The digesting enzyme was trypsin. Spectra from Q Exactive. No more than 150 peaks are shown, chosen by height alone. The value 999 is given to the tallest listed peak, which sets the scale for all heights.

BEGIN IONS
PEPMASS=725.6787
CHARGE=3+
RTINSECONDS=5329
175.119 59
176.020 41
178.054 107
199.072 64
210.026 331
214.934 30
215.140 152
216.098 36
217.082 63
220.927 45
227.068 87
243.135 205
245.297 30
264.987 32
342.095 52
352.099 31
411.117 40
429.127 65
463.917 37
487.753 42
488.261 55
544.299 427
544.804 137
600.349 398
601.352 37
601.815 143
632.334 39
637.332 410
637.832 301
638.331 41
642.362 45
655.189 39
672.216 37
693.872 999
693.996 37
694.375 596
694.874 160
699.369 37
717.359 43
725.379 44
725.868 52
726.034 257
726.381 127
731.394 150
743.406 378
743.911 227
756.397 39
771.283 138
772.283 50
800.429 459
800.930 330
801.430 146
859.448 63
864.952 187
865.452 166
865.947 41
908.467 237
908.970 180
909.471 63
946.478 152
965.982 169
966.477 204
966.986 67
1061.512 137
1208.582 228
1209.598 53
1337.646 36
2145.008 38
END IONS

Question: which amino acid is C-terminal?
R, that is, arginine.

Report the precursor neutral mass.
A neutral mass of 2174.014 Da follows from (m/z − 1.00728) × 3.

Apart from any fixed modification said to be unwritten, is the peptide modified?
The answer is no.

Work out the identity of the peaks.
693.87 y13^2+, 694.38 y13^2+ 13C, 800.43 y15^2+, 544.30 y10^2+, 637.33 y12^2+, 743.41 y14^2+, 800.93 y15^2+ 13C, 637.83 y12^2+ 13C, 908.47 y17^2+, 743.91 y14^2+ 13C, 966.48 y18^2+ 13C, 864.95 y16^2+, 908.97 y17^2+ 13C, 965.98 y18^2+, 865.45 y16^2+ 13C, 694.87 y13^2+ 13C2, 801.43 y15^2+ 13C2, 601.82 y11^2+, 771.28 b7-H2O, 544.80 y10^2+ 13C, 227.07 b2-H2O, 966.99 y18^2+ 13C2, 429.13 b4-H2O, 217.08 a2, 909.47 y17^2+ 13C2, 175.12 y1, 342.10 b3-H2O, 772.28 b7-H2O 13C, 487.75 y9^2+, 638.33 y12^2+ 13C2, 865.95 y16^2+ 13C2, 632.33 y6, 672.22 b6-H2O

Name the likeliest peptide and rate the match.
1) EDDSENVIADIGERPVSSSR: 99%

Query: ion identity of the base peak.
The identity of the m/z 693.872 peak is y13^2+: the last 13 residues (IADIGERPVSSSR), charge 2+.